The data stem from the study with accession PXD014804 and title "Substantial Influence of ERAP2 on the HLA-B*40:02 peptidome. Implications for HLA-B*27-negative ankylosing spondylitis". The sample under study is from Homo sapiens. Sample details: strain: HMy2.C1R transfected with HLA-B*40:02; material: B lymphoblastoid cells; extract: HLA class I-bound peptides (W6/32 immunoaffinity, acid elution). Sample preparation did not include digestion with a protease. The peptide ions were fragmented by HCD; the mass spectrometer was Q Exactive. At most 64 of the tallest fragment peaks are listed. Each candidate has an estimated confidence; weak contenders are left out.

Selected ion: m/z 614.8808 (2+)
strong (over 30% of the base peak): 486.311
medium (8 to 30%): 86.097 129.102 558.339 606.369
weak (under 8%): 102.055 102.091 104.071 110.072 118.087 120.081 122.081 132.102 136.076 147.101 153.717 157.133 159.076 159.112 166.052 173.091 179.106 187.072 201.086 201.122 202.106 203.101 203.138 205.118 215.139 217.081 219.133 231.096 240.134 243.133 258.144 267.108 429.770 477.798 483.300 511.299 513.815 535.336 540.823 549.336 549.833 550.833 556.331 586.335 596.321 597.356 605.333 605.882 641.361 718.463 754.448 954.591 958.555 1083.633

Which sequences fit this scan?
{"KEPRFVLRAL": "99%"}

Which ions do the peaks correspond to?
132.102 -> y1 | 203.138 -> y2 | 718.463 -> y6 | 486.311 -> y8^2+ | 550.833 -> y9^2+ | 258.144 -> b2 | 511.299 -> b4 | 513.815 -> b8^2+ | 549.336 -> b9^2+ | 954.591 -> y8-NH3 | 477.798 -> y8-NH3^2+ | 1083.633 -> y9-NH3 | 240.134 -> b2-H2O | 540.823 -> b9-NH3^2+ | 483.300 -> a4 | 606.369 -> parent-NH3^2+ | 86.097 -> imm(L/I) | 102.055 -> imm(E) | 120.081 -> imm(F) | 549.833 -> b9^2+ 13C

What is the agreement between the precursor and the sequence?
Since the calculated m/z is 614.8799, the error works out to +1.5 ppm.